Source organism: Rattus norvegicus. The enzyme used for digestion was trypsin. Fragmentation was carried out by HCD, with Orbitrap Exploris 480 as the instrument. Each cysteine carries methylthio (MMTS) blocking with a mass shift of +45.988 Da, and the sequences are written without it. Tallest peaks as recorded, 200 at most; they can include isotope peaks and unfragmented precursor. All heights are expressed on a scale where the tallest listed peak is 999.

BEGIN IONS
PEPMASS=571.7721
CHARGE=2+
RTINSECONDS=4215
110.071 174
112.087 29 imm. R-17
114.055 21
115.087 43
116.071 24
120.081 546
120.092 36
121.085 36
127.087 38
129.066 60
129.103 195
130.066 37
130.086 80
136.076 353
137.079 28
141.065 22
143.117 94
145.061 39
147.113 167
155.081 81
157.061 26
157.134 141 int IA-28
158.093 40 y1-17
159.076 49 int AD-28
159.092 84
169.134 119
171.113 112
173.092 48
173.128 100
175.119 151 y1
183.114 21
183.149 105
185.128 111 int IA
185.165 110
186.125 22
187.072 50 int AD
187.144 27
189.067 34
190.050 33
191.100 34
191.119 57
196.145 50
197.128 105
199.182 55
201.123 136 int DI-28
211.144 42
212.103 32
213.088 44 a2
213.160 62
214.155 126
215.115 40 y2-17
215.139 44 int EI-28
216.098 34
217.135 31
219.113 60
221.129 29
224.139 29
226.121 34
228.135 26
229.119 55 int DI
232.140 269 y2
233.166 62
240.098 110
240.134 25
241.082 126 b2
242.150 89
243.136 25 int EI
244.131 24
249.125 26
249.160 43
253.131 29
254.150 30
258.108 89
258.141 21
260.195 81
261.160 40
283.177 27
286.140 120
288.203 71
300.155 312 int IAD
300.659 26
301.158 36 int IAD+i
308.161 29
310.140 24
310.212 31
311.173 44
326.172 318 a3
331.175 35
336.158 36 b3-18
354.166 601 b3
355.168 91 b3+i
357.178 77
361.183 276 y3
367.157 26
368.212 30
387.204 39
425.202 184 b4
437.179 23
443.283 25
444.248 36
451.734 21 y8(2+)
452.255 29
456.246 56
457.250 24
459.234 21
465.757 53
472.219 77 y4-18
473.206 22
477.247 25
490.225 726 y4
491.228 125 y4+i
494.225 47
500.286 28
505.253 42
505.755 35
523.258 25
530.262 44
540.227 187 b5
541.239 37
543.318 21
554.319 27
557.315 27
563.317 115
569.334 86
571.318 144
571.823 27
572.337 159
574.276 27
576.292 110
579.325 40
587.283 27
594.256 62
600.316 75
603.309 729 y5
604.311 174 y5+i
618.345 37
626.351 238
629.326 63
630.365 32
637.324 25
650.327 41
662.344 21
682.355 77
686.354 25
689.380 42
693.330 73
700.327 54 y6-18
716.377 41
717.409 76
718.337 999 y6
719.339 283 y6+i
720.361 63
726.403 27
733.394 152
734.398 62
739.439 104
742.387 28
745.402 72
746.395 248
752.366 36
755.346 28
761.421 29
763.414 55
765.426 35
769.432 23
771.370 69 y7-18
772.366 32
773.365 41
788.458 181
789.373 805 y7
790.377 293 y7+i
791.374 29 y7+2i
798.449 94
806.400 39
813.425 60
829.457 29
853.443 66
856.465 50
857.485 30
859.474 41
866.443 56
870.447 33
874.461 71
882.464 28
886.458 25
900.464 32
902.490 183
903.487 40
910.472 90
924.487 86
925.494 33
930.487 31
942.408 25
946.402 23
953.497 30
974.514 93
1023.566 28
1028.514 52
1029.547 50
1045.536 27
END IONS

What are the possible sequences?
(-17.03)-QEIADIEEGR 99%

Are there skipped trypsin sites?
Zero.

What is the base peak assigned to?
m/z 718.337 is due to y6, that is, the last 6 residues (DIEEGR), charge 1+.

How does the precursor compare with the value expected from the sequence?
The theoretical m/z is 571.7698, which gives an error of +3.9 ppm.

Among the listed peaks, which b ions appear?
b2, b3, b4 and b5.